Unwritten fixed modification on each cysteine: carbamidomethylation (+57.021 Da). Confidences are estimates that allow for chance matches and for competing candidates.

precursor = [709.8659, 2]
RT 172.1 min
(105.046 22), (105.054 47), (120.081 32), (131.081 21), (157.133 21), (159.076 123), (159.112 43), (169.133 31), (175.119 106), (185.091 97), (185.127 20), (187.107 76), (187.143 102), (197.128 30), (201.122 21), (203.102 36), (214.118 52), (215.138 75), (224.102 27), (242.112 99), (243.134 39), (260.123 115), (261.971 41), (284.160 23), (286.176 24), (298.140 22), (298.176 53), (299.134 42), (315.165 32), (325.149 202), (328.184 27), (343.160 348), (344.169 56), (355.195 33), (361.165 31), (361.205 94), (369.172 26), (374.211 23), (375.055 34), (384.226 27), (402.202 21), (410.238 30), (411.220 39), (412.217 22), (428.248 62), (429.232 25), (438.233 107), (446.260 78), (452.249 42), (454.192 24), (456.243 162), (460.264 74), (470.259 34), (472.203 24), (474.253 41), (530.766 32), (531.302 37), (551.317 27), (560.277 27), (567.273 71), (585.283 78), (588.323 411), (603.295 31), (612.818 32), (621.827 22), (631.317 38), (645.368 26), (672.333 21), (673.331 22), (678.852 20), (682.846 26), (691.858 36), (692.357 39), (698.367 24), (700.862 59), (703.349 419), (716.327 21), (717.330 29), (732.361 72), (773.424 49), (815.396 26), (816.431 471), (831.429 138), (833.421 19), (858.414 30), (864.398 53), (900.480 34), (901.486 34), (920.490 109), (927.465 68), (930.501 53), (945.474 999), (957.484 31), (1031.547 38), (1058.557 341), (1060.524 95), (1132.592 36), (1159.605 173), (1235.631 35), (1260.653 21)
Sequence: TGTTIELDGAVWR, probability 50%; TGTTIEIDGAVWR, probability 50%
Observed mass: 1417.717 Da
Annotated peaks for the leading candidate: 131.08 (a2), 159.08 (b2), 175.12 (y1), 185.09 (int TT-H2O), 187.14 (int TI-CO), 197.13 (int TI-H2O), 203.10 (int TT), 215.14 (int TI), 242.11 (b3-H2O), 243.13 (int IE), 260.12 (b3), 343.16 (b4-H2O), 344.17 (y2-NH3), 446.26 (a5), 456.24 (b5-H2O), 460.26 (y3), 474.25 (b5), 531.30 (y4), 585.28 (b6-H2O), 588.32 (y5), 603.30 (b6), 621.83 (y11-H2O²⁺), 698.37 (b7-H2O), 700.86 (parent-H2O²⁺), 703.35 (y6), 816.43 (y7), 927.47 (y8-H2O), 945.47 (y8), 1159.61 (y10), 1260.65 (y11)
Probable second peptide in the scan: SVVTTVVTAADAAGR/2 at m/z 709.38, with 187.11 (b2), 286.18 (b3), 374.21 (y4), 560.28 (y6), 631.32 (y7), 732.36 (y8), 831.43 (y9), 930.50 (y10), 1031.55 (y11), 1132.59 (y12)

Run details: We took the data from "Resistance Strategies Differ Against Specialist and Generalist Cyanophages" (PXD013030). Experimental condition: organism: Synechococcus; treatment: cyanophage infection. Proteins were digested with trypsin. The instrument was Q Exactive, and the fragmentation method was HCD.